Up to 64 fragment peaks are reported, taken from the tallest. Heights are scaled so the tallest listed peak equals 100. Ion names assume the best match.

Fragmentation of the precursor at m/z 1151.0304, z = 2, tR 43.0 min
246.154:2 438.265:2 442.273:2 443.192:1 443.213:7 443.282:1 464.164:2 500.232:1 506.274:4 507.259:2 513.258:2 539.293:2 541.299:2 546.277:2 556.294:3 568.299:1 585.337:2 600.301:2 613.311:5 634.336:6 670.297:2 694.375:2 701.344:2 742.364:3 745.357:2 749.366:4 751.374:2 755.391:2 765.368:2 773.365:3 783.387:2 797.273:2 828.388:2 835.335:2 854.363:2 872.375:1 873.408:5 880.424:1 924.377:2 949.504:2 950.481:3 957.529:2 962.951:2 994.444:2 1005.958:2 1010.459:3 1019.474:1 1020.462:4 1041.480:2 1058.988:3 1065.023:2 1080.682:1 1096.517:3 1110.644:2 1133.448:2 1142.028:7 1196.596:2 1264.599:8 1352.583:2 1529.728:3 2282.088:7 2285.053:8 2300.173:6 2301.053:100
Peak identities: y2 +AR at 246.154, y4 +M[Oxidation]L at 506.274, y5 +Q at 634.336, y6 +D at 749.366, y10 at 1264.599, y16 2+ at 994.444, y17 2+ +E at 1058.988, b4 at 443.213, b5 +L at 556.294, b6 +G at 613.311, b11 at 1352.583, p-H2O 2+ at 1142.028, p at 2301.053
Peptide candidates:
1. IAEELGC[Carbamidomethyl]TYWESLDQM[Oxidation]LAR (prob. 0.99)
Modified residues: carbamidomethylation on C7 and oxidation on M16; Molecular formula: C99H153N25O34S2; Calculated monoisotopic mass: 2300.0453 Da; Precursor error: +0.4 ppm; Protein: Gluconate 2-dehydrogenase/glyoxylate reductase/hydroxypyruvate reductase (CCNA_03838, A0A0H3CE75); Protein positions: 188-206; Organism: Caulobacter vibrioides; Order not fixed by the main ion series: I1-A2, C7-Y9, W10-E11, S12-L13, M16-L17, A18-R19

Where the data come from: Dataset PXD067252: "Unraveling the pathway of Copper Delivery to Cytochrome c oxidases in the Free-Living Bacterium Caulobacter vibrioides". Organism of origin: Caulobacter vibrioides NA1000. Cleavage enzyme: trypsin. Recorded on timsTOF Pro.